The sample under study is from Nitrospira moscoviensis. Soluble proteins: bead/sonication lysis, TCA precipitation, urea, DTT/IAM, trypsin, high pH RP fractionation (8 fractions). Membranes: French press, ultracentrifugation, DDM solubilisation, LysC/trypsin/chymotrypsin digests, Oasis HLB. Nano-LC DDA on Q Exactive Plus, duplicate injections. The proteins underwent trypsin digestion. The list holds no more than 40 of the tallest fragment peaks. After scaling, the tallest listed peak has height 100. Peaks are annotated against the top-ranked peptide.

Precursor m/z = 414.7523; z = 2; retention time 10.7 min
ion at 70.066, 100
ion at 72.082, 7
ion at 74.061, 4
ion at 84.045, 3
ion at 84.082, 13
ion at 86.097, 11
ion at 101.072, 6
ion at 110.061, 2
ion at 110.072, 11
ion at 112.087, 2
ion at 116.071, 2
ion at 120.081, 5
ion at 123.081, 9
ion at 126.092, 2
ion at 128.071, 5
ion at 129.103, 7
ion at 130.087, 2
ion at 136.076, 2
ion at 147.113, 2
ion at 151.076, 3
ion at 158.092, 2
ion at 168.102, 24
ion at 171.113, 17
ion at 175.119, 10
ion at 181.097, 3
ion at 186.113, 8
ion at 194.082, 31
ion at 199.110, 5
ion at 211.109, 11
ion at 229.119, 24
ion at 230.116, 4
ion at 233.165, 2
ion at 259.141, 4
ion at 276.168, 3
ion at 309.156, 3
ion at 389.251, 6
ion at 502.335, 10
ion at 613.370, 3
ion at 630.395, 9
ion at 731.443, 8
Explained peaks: 175.119 [y1 +R], 276.168 [y2 +T], 389.251 [y3 +L], 502.335 [y4 +L], 630.395 [y5 +Q], 731.443 [y6 +T], 199.110 [b2 +PT], 158.092 [y1-NH3], 259.141 [y2-NH3], 613.370 [y5-NH3], 181.097 [b2-H2O], 309.156 [b3-H2O], 171.113 [a2], 230.116 [int. TQ], 70.066 [immonium P], 74.061 [immonium T], 84.045 [immonium Q-NH3], 86.097 [immonium L/I], 101.072 [immonium Q], 112.087 [immonium R-NH3]
Shortlist:
  PTQLLTR | 99%
PTMs: none; Calculated mass: 827.4865 Da; Error: +4.3 ppm; Explained intensity: 55%; From protein: Large ribosomal subunit protein uL13 (rplM, A0A0K2GC42); Peptide ends: one end was not made by the enzyme